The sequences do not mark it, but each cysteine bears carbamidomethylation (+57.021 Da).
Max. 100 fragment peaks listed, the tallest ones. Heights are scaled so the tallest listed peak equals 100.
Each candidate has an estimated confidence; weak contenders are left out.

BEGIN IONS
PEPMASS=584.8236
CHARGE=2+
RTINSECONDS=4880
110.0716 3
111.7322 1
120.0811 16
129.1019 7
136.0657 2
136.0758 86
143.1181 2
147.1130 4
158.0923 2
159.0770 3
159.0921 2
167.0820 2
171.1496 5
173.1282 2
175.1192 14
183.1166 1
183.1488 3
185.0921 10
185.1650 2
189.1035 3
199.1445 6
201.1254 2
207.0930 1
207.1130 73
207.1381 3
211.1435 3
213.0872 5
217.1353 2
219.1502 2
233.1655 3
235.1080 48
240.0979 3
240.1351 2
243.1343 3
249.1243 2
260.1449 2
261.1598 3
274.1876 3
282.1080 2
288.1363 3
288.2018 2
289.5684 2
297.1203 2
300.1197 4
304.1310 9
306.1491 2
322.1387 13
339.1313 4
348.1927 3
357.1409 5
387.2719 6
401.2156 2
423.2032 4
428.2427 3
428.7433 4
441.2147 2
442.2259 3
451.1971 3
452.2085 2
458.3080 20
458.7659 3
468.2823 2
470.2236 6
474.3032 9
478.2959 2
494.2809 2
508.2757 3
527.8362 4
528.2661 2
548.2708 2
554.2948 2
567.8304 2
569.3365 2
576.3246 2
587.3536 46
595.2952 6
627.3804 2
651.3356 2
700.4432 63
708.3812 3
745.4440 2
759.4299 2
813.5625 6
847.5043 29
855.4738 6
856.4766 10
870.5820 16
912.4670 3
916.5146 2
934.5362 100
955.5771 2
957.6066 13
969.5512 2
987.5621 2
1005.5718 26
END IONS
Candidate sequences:
1. YASFLEALVR | near certain
Modified residues: none
Molecular formula: C55H85N13O15
Monoisotopic mass: 1167.6288 Da
Mass error: +3.3 ppm
Explained intensity: 63%
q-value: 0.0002
Stretches of unproven order: F4-L5
Peak labels: imm F (120.0811) | imm Y (136.0758) | y1-NH3 (158.0923) | int AS (159.0770) | y1 (175.1192) | a2 (207.1130) | int FL-CO (233.1655) | b2 (235.1080) | int LE (243.1343) | int FL (261.1598) | y2 (274.1876) | b3-H2O (304.1310) | b3 (322.1387) | int SFL (348.1927) | y3 (387.2719) | b4-H2O (451.1971) | y4 (458.3080) | y8-H2O^2 (458.7659) | y9-H2O^2 (494.2809) | y5-H2O (569.3365) | y5 (587.3536) | y7 (847.5043) | y8 (934.5362) | y9-H2O (987.5621) | y9 (1005.5718)

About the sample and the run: The sample analysed here came from Mus musculus. Sample details: material: primary myoblasts; genotype: floxed control (Tnf flox); time: 2 days differentiation; extract: cytoplasmic protein fraction. Digestion: trypsin. Measured on Orbitrap Exploris 480 (HCD).